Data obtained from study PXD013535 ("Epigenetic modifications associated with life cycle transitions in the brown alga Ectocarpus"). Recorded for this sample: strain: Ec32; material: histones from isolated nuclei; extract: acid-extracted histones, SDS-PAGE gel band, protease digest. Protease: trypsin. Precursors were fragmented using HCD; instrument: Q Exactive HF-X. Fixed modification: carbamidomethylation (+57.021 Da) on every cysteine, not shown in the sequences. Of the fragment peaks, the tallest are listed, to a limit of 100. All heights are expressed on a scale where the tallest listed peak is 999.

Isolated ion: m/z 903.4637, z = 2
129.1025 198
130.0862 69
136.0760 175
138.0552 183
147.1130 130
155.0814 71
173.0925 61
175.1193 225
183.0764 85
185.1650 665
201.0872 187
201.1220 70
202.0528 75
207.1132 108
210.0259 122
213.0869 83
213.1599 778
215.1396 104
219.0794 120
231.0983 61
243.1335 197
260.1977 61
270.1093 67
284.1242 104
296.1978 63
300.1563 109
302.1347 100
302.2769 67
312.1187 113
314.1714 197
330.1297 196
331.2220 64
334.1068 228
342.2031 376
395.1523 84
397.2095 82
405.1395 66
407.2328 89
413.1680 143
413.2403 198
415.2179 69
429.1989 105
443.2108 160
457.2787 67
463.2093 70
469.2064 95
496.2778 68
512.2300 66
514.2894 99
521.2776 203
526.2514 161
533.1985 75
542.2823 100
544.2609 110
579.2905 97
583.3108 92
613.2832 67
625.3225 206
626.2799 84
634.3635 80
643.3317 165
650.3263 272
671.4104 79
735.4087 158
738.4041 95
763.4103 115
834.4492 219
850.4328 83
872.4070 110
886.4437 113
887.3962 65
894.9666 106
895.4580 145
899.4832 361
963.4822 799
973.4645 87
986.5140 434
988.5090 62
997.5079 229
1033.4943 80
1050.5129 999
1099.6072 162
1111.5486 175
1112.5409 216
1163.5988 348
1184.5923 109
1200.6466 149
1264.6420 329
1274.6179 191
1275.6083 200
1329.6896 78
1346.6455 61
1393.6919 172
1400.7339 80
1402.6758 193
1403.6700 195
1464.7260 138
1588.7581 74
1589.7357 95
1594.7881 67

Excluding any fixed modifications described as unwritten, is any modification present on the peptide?
Yes, oxidation on P9 and oxidation on M14.

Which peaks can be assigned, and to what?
{"y1 +K": 147.1130, "y2 +L": 260.1977, "y3 +M[Oxidation]": 407.2328, "y4 +N": 521.2776, "y5 +L": 634.3635, "y6 +T": 735.4087, "y7 +D": 850.4328, "y8 +P[Oxidation]": 963.4822, "y9 +S": 1050.5129, "y10 +L": 1163.5988, "y11 +T": 1264.6420, "y12 +E": 1393.6919, "y13 +A": 1464.7260, "b2 +VL": 213.1599, "b3 +E": 342.2031, "b4 +A": 413.2403, "b5 +E": 542.2823, "b6 +T": 643.3317, "y1-H2O": 129.1025, "y1-NH3": 130.0862, "y4-CH4SO": 457.2787, "y6-CH4SO": 671.4104, "y8-CH4SO": 899.4832, "y9-CH4SO": 986.5140, "y9-NH3": 1033.4943, "y10-CH4SO": 1099.6072, "y11-CH4SO": 1200.6466, "y12-CH4SO": 1329.6896, "y13-CH4SO": 1400.7339, "b6-H2O": 625.3225, "b7-H2O": 738.4041, "a2": 185.1650, "a5": 514.2894, "int EA-CO": 173.0925, "int EA-H2O": 183.0764, "int EA": 201.0872, "int LS": 201.1220, "int ET-H2O": 213.0869, "int TL": 215.1396, "int ET": 231.0983, "int LE": 243.1335, "int AET-H2O": 284.1242, "int AET": 302.1347, "int EAE-H2O": 312.1187, "int LEA": 314.1714, "int EAE": 330.1297, "int AETL": 415.2179, "int LSP[Oxidation]D": 429.1989, "int LEAE": 443.2108}

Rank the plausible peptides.
VLEAETLSP[Oxidation]DTLNM[Oxidation]LK (prob. 90%)

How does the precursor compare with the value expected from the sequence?
The m/z should be 903.4637 in theory, so the error is 0.0 ppm.

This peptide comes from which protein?
Uncharacterized protein (Esi_0082_0080, D8LTE0), residues 355 to 370.